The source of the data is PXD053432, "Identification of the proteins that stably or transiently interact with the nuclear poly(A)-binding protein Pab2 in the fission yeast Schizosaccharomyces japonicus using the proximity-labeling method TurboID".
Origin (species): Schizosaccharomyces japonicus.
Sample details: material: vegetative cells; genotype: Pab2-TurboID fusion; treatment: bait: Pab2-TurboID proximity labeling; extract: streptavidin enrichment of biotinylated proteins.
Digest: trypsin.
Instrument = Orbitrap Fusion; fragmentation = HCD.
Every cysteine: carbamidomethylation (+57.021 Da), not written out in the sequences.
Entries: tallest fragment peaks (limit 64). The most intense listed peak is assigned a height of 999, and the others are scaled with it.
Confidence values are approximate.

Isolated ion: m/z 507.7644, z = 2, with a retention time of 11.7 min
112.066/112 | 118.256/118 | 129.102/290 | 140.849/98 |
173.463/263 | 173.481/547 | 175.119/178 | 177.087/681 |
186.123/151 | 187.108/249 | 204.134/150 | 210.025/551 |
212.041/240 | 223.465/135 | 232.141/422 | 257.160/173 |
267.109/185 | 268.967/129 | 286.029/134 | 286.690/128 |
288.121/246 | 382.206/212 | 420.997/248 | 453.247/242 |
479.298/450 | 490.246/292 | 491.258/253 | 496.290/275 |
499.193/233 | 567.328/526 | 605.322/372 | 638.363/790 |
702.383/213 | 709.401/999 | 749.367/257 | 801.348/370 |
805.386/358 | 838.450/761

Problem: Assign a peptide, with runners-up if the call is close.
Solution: AGKPAAAAAESA
Chance of being right: 99%

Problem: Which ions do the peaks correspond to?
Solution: y2 177.087; b3 257.160; b6 496.290; b7 567.328; b8 638.363; b9 709.401; b10 838.450; y3-H2O 288.121; int PAAAAA 453.247

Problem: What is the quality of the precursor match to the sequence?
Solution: The error is +0.1 ppm relative to the theoretical m/z of 507.7644.

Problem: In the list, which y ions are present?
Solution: y2.